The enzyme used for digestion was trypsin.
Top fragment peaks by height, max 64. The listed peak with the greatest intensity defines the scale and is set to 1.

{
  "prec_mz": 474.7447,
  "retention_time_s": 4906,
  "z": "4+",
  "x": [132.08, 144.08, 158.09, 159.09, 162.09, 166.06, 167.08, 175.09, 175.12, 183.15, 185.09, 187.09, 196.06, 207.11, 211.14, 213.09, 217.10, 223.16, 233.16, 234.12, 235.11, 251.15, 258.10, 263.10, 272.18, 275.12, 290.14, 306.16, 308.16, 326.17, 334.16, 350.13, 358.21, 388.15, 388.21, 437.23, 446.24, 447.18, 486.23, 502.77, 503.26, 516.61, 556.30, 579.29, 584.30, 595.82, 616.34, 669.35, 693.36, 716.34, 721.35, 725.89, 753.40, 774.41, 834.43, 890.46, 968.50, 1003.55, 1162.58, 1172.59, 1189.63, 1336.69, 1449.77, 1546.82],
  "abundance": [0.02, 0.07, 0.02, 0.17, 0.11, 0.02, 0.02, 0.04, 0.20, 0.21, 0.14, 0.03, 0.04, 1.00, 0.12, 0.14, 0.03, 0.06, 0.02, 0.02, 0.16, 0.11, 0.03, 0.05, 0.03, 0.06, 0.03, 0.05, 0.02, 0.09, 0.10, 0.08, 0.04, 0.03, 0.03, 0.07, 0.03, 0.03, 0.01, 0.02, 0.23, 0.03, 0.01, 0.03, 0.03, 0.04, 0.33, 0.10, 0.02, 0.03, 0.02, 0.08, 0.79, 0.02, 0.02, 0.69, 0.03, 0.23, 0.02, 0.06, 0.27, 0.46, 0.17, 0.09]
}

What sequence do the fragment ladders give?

The precursor's neutral mass is 1894.950 Da, given m/z 474.7447 and charge 4+.

y fragments, read from the C-terminus, starting with one water and one proton (19.018):
y1 175.12: +156.10 = R
y2 290.14: +115.02 = D
y4 503.26: +213.12 = a gap (could be G + R, or N + V, in either order)
y5 616.34: +113.08 = L/I
y6 753.40: +137.06 = H
y7 890.46: +137.06 = H
y8 1003.55: +113.09 = L/I
y9 1189.63: +186.08 = W
y10 1336.69: +147.06 = F
y11 1449.77: +113.08 = L/I
y12 1546.82: +97.05 = P
What is left from the last y ion to MH+: 349.14 = a gap (could be W + Y, in either order)

Take a proton (1.007) as the start and read the b series from the N-terminus:
b2 235.11: +234.10 = a gap (could be A + Y, or F + S, or H + P, in either order)
b3 350.13: +115.02 = D
b4 447.18: +97.05 = P

Combined: <gap 234.10>DPLFWLHHL<gap 213.12>DR. These steps give only the mass of each gap. L stands for leucine or isoleucine, which have the same mass.

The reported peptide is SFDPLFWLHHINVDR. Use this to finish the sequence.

- SF: calculated 234.100, observed 234.10
- NV: calculated 213.111, observed 213.12
Calculated mass 1894.948 Da; observed 1894.950 Da.

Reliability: 99%
Fragment annotation:
y1	175.12
y2	290.14
y4	503.26
y5	616.34
y6	753.40
y7	890.46
y8	1003.55
y9	1189.63
y10	1336.69
y10+++	446.24
y11	1449.77
y12	1546.82
b2	235.11
b3	350.13
b4	447.18
y1-NH3	158.09
y4-NH3	486.23
y9-NH3	1172.59
b2-H2O	217.10
a2	207.11
int. PL-CO	183.15
int. DP-CO	185.09
int. PL	211.14
int. DP	213.09
int. LH-CO	223.16
int. LH	251.15
int. FD	263.10
int. HH	275.12
int. FW-CO	306.16
int. DPL	326.17
int. FW	334.16
int. PLF	358.21
int. LHH	388.21
int. WLH	437.23
int. FWLH	584.30
immonium W	159.09